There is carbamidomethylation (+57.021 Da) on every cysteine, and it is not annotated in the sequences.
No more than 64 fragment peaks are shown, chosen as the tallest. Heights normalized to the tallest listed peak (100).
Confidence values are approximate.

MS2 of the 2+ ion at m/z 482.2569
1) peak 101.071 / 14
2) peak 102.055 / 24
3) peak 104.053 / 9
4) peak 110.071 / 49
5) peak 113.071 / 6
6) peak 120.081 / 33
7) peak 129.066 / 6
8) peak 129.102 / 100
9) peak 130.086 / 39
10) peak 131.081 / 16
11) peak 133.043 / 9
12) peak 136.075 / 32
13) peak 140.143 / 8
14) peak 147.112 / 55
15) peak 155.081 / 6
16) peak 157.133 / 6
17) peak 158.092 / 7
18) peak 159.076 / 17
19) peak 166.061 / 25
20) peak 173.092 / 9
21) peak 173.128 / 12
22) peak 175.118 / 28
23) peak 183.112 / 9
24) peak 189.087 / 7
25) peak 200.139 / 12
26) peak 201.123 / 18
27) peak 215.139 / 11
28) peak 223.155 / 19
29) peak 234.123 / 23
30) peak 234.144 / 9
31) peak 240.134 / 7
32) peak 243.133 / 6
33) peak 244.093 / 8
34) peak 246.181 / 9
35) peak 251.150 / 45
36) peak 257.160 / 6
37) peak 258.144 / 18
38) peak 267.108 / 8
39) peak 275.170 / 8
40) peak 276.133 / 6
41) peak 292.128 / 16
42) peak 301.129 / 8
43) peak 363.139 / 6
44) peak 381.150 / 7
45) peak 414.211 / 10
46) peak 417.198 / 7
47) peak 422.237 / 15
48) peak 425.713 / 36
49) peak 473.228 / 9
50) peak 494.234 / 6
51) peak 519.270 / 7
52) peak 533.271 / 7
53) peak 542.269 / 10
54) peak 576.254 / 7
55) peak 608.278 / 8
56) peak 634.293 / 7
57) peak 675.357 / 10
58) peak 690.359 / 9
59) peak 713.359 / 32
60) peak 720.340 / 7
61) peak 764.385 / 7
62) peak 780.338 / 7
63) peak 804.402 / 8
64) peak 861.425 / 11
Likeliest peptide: LHYQFQK (99%)
Molecular formula: C46H66N12O11
Mass error: +1.9 ppm
From protein: Proteasome subunit beta (LOC116296427, A0A6P8HV76)
Position in protein: 269-275
Stretches of unproven order: none
Fragment assignments:
101.07 immonium Q
110.07 immonium H
120.08 immonium F
129.10 y1-H2O
130.09 y1-NH3
136.08 immonium Y
147.11 y1
223.16 a2
251.15 b2
257.16 y2-H2O
258.14 y2-NH3
275.17 y2
276.13 internal QF
292.13 internal YQ
301.13 internal HY
414.21 b3
417.20 y6-NH3++
422.24 y3
425.71 y6++
533.27 y4-NH3
542.27 b4
576.25 internal HYQF
713.36 y5

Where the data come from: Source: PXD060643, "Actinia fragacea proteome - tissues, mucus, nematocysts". Sample species: Actinia fragacea. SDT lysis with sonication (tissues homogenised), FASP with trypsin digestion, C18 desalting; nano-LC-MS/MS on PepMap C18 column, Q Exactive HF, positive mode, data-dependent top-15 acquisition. Sample details: material: nematocysts; extract: SDT buffer protein extract, trypsin digest. The proteins underwent trypsin digestion. Spectrometer: Q Exactive HF.